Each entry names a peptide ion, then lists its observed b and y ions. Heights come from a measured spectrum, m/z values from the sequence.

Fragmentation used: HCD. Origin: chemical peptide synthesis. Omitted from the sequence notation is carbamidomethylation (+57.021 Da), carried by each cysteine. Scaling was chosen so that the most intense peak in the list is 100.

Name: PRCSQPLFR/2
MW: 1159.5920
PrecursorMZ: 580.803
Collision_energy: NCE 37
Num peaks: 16
175.12 100 y1
254.16 29 b2
315.14 24 b5++
322.19 11 y2
363.67 39 b6++
414.19 4 b3
420.21 7 b7++
435.27 2 y3
501.22 12 b4
629.28 67 b5
660.38 8 y5
726.34 3 b6
747.41 28 y6
839.42 30 b7
907.45 77 y7
986.49 17 b8

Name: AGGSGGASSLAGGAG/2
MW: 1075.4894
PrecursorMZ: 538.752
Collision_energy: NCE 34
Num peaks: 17
129.07 63 b2
147.08 100 y2
186.09 80 b3
204.10 30 y3
261.12 33 y4
273.12 15 b4
330.14 9 b5
332.16 19 y5
387.16 11 b6
445.24 12 y6
458.20 16 b7
532.27 6 y7
545.23 6 b8
632.26 16 b9
745.35 37 b10
873.41 6 b12
930.43 22 b13

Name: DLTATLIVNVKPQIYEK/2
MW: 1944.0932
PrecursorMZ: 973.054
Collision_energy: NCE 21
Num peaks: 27
147.11 8 y1
276.16 10 y2
330.17 9 b3
401.20 7 b4
439.22 38 y3
502.25 22 b5
552.30 9 y4
615.33 43 b6
665.89 16 y11++
722.43 12 y12++
728.42 48 b7
772.96 23 y13++
777.41 100 y6
808.47 17 y14++
827.49 28 b8
859.00 30 y15++
905.51 53 y7
941.53 16 b9
1004.58 25 y8
1040.60 65 b10
1118.62 75 y9
1217.69 88 y10
1330.77 63 y11
1443.86 17 y12
1506.89 14 b14
1544.90 14 y13
1798.99 8 b16

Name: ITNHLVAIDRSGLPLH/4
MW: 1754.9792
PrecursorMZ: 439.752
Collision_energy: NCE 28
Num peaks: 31
156.08 69 y1
215.14 3 b2
233.62 1 b4++
269.16 3 y2
290.17 2 b5++
366.21 12 y3
390.23 5 y7++
447.74 4 y8++
464.26 1 b13+++
466.24 15 b4
476.61 32 y13+++
504.29 9 y9++
514.62 20 y14+++
536.32 1 y5
539.80 35 y10++
548.31 100 y15+++
567.32 1 b10++
579.32 5 b5
589.34 34 y11++
623.35 2 y6
639.35 13 b12++
645.88 23 y12++
678.39 1 b6
695.89 7 b13++
714.41 12 y13++
744.42 9 b14++
749.43 2 b7
1007.56 1 y9
1078.60 2 y10
1177.67 1 y11
1277.70 2 b12

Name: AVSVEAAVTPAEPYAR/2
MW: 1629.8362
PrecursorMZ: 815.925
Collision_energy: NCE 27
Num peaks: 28
171.11 7 b2
175.12 2 y1
246.16 1 y2
258.14 10 b3
357.21 4 b4
409.22 1 y3
452.73 1 y8++
486.26 8 b5
506.27 24 y4
557.29 15 b6
573.30 1 y11++
628.33 25 b7
635.31 3 y5
637.82 1 y12++
687.36 1 y13++
706.35 2 y6
727.40 9 b8
803.40 99 y7
828.45 8 b9
904.45 100 y8
925.50 1 b10
1003.52 54 y9
1074.56 40 y10
1125.58 1 b12
1145.59 30 y11
1274.64 22 y12
1373.71 2 y13
1460.74 3 y14